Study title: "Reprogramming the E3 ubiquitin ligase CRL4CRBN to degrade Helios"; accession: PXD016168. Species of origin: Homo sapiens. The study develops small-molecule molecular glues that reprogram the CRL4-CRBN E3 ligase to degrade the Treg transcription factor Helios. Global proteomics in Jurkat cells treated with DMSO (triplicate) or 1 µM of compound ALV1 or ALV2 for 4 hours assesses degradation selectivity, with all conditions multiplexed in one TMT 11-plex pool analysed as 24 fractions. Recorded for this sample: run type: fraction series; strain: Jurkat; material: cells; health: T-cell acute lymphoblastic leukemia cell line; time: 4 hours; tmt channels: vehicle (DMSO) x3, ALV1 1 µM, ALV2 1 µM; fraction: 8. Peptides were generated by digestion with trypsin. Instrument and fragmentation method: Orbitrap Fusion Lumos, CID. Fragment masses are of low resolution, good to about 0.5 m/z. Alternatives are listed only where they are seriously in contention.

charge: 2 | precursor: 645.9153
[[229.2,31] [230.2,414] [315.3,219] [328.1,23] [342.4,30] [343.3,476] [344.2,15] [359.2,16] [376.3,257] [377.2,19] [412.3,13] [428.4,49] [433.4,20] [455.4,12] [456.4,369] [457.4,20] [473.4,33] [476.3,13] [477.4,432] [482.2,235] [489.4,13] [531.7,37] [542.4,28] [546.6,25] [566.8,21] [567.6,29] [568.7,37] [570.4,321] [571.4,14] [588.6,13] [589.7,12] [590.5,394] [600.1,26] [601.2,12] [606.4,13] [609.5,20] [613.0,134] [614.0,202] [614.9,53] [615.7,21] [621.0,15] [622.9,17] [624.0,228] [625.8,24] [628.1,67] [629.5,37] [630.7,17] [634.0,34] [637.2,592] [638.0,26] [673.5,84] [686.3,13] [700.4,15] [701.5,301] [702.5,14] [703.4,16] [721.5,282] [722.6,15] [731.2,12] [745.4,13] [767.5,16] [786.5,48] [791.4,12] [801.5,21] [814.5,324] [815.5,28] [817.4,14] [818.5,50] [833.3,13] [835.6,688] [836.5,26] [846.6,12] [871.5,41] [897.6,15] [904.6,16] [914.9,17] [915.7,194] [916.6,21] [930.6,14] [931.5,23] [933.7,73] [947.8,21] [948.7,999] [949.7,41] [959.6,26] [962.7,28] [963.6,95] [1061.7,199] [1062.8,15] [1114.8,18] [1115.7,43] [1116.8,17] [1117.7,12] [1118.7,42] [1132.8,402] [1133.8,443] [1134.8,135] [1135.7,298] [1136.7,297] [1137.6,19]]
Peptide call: (+229.16)-ILNMLTK(+229.16) (confidence 99%)
Modifications: a TMT 6/10/11-plex tag on the N-terminus and a TMT 6/10/11-plex tag on K7; Molecular formula: C53[13C]8H109N11[15N]2O14S; Calculated mass: 1289.8147 Da; Precursor mass error: +1.1 ppm; Bonds covered: 6 of 6; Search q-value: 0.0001; Protein match: Transcription initiation factor TFIID subunit 2 (TAF2, Q6P1X5); Position in protein: 926-932
Fragment ions: 315.3 [a1], 343.3 [b1], 376.3 [y1], 377.2 [y1 isotope], 428.4 [a2], 456.4 [b2], 457.4 [b2 isotope], 477.4 [y2], 542.4 [a3], 570.4 [b3], 571.4 [b3 isotope], 590.5 [y3], 637.2 [p-H2O++], 673.5 [a4], 701.5 [b4], 702.5 [b4 isotope], 721.5 [y4], 722.6 [y4 isotope], 786.5 [a5], 814.5 [b5], 815.5 [b5 isotope], 818.5 [y5-NH3], 835.6 [y5], 836.5 [y5 isotope], 915.7 [b6], 916.6 [b6 isotope], 948.7 [y6], 949.7 [y6 isotope]